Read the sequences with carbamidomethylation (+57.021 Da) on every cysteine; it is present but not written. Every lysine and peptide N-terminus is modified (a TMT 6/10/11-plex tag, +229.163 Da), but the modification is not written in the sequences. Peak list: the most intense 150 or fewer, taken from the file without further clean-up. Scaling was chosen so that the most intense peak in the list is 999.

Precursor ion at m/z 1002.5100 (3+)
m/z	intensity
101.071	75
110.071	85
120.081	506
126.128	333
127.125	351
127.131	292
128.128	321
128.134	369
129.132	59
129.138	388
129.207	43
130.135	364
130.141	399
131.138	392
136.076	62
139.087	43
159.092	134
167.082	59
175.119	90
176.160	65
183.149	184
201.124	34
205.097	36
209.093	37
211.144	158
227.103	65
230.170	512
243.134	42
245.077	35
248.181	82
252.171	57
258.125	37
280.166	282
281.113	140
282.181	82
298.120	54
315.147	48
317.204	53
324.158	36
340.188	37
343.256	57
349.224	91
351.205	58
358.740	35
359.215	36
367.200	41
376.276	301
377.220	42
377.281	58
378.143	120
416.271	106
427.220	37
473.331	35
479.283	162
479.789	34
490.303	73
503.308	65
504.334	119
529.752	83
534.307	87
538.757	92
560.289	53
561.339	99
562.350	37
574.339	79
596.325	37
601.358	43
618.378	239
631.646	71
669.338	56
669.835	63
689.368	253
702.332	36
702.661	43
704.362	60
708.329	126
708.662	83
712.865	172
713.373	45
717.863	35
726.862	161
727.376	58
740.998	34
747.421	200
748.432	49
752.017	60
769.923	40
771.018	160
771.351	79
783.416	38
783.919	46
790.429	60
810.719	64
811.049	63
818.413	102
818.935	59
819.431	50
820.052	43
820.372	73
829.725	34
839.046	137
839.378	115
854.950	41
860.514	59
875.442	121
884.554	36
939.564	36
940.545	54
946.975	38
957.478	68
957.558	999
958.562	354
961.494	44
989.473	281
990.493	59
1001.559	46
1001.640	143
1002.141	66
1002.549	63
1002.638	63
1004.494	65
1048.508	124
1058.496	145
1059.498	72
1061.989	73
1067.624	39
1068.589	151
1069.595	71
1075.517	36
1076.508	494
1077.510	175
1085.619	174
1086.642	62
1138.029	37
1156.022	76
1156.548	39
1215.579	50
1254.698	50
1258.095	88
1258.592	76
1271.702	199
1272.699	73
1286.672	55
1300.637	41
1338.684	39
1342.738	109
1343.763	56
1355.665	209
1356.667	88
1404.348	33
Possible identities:
1) SVSADEGNSPLS(ph)PLAWQPLENQK (confident)
Stretches of unproven order: P10-L14
Ions assigned: imm Q (101.071), reporter ion (126.128), reporter ion (127.125), reporter ion (127.131), reporter ion (128.128), reporter ion (128.134), reporter ion (129.132), reporter ion (129.138), reporter ion (130.135), reporter ion (130.141), reporter ion (131.138), imm W (159.092), PL-CO internal (183.149), PL internal (211.144), intact tag (230.170), LE internal (243.134), DE internal (245.077), AW internal (258.125), PLA internal (282.181), WQ internal (315.147), b1 (317.204), PLE internal (340.188), y1 (376.276), y1 isotope (377.281), PLS(ph) internal (378.143), b2 (416.271), y6(2+) (479.283), y6(2+) isotope (479.789), b3 (503.308), y2 (504.334), y7-H2O(2+) (534.307), b4 (574.339), y3-NH3 (601.358), y3 (618.378), b5 (689.368), y4 (747.421), b6 (818.413), y5 (860.514), b7 (875.442), y6 (957.558), y6 isotope (958.562), b8 (989.473), a9 (1048.508), b9-H2O (1058.496), b9-H2O isotope (1059.498), y7-NH3 (1068.589), y7-NH3 isotope (1069.595), b9 (1076.508), b9 isotope (1077.510), y7 (1085.619), b10-NH3 (1156.548), y8 (1271.702), y8 isotope (1272.699), y9 (1342.738), b12-H3PO4 (1355.665), b12-H3PO4 isotope (1356.667)

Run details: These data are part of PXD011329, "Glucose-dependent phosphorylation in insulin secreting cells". Material from Rattus norvegicus was analysed. Sample conditions: strain: INS-1E; material: cell lysate; medium: Krebs-Ringer bicarbonate HEPES buffer; extract: TiO2 phosphopeptide-enriched; multiplexed conditions: high glucose 16.7 mM and low glucose 2.5 mM at 5, 30 and 60 min. The protein sample was treated with trypsin for digestion. The instrument in this experiment was LTQ Orbitrap Elite.